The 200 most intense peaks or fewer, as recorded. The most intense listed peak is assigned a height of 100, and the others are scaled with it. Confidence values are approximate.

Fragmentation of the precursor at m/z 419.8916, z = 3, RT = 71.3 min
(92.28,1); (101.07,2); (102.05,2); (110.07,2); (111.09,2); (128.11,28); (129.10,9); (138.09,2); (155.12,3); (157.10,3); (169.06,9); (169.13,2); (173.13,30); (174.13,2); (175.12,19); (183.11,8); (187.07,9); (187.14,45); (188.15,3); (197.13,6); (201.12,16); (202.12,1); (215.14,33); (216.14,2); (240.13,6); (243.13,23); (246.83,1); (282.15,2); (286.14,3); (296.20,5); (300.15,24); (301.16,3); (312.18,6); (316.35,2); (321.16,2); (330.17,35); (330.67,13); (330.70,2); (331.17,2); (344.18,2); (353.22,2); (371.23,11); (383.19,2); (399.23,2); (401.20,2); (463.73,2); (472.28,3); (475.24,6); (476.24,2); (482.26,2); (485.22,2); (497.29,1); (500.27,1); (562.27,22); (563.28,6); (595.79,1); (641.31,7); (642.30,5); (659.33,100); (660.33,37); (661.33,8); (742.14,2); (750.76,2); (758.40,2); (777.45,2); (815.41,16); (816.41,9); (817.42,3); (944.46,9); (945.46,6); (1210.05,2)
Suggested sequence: VTLEGVPSYHR
How sure: 0.99
PTMs: none; Matched intensity: 89%; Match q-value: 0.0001; Precursor neutral mass: 1256.653 Da
Labelled peaks:
y1 175.12
y2 312.18
y3 475.24
y4 562.27
y5 659.33
y5++ 330.17
y6 758.40
y7 815.41
y8 944.46
b2 201.12
b5 500.27
y5-H2O 641.31
y5-NH3 642.30
y5-H2O++ 321.16
y8-H2O++ 463.73
b2-H2O 183.11
b3-H2O 296.20
b5-H2O 482.26
a2 173.13
a5 472.28
int(GV-CO) 129.10
int(GV) 157.10
int(EG-H2O) 169.06
int(VP-CO) 169.13
int(EG) 187.07
int(TL-CO) 187.14
int(VP) 197.13
int(TL) 215.14
int(LE) 243.13
int(LEG-H2O) 282.15
int(EGV) 286.14
int(LEG) 300.15
int(TLE) 344.18
int(EGVP) 383.19
int(TLEG) 401.20
int(PSYH) 485.22
E immonium 102.05
H immonium 110.07
a2 isotope 174.13
int(TL-CO) isotope 188.15
b2 isotope 202.12
int(TL) isotope 216.14
int(LEG) isotope 301.16
y5++ isotope 330.67
y5++ 2nd isotope 331.17
y3 isotope 476.24
y4 isotope 563.28
y5 isotope 660.33
y5 2nd isotope 661.33
y7 isotope 816.41
y7 2nd isotope 817.42
y8 isotope 945.46

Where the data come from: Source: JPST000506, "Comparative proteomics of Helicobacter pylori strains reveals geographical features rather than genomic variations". Sample conditions: organism: Helicobacter pylori. Peptides were generated by digestion with trypsin.